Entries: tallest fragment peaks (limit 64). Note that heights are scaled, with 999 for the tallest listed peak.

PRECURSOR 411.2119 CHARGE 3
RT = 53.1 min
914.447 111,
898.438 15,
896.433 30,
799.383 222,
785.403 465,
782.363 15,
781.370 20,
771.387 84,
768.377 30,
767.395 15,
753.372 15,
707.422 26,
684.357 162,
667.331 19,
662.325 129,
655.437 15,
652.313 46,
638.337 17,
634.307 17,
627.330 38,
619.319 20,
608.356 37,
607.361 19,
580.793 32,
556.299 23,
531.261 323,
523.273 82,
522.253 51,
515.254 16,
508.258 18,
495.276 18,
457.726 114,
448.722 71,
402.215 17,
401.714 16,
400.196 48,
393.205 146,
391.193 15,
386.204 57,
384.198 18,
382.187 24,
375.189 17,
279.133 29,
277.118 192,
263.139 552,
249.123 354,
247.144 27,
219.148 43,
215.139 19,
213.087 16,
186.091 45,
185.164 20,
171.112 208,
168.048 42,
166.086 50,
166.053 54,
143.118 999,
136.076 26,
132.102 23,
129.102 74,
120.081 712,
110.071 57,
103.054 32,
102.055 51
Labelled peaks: y1 +F 166.086, y2 +P 263.139, y3 +H 400.196, y4 +R 556.299, y5 +A 627.330, y6 +G 684.357, y7 +T 785.403, y7^2+ 393.205, y8 +E 914.447, y8^2+ 457.726, y9^2+ +F 531.261, y10^2+ +V 580.793, b2 +AV 171.112, y3-H2O 382.187, y6-NH3 667.331, y7-H2O 767.395, y7-NH3 768.377, y7-H2O^2+ 384.198, y8-H2O 896.433, y8-H2O^2+ 448.722, y9-H2O^2+ 522.253, a2 143.118, internal-VF-CO 219.148, internal-VF 247.144, internal-FE-CO 249.123, internal-FE 277.118, Imm-E 102.055, Imm-H 110.071, Imm-F 120.081
Match: AVFETGARHPF (near certain)
Modified residues: none
Calculated monoisotopic mass: 1230.6146 Da
Matched intensity: 79%
Backbone bonds with an ion: 10 of 10
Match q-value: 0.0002
Source protein: Isocitrate dehydrogenase [NAD] subunit beta, mitochondrial (IDH3B, O43837)
Protein positions: 301-311
Taxon: Homo sapiens
Neutral mass: 1230.614 Da

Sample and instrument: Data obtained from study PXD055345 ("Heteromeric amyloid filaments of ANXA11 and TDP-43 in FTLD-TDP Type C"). Species sampled: Homo sapiens. Sample details: material: prefrontal cortex, sarkosyl-insoluble filament extract; clinical group: FTLD-TDP type C; extract: sarkosyl-insoluble, chymotrypsin digest; fraction: 4. Peptides were generated by digestion with chymotrypsin. Instrument: Q Exactive Plus, HCD.